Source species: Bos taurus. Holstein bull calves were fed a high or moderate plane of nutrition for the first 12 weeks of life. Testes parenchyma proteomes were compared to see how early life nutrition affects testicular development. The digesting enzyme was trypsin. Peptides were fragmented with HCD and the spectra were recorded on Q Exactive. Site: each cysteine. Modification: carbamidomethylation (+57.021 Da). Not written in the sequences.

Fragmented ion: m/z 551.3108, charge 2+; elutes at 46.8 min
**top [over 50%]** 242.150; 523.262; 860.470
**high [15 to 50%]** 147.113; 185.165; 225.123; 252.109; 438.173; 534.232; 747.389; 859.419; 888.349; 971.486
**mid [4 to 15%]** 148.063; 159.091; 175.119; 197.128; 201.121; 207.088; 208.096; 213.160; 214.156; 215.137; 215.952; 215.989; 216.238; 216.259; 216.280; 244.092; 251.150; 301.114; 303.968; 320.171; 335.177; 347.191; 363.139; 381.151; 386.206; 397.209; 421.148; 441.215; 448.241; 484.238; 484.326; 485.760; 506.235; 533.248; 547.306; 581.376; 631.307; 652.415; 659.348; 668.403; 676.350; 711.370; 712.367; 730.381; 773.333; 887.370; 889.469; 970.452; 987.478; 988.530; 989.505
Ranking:
1) IQLAEVTAEK: confident
Formula: C48H84N12O17; Precursor mass error: -0.6 ppm; Measured neutral mass: 1100.607 Da
Explained peaks: y1 147.113, a2 214.156, b2-NH3 225.123, b2 242.150, y3 347.191, y4 448.241, y9-H2O++ 485.760, y5 547.306, y6 676.350, y7 747.389, y8 860.470, y9 988.530
Another precursor seems to contribute: IQEVFSSYK, charge 2, m/z 550.78; its peaks: y3 397.209, y4 484.238, y5 631.307, y6 730.381, y7 859.419, y8 987.478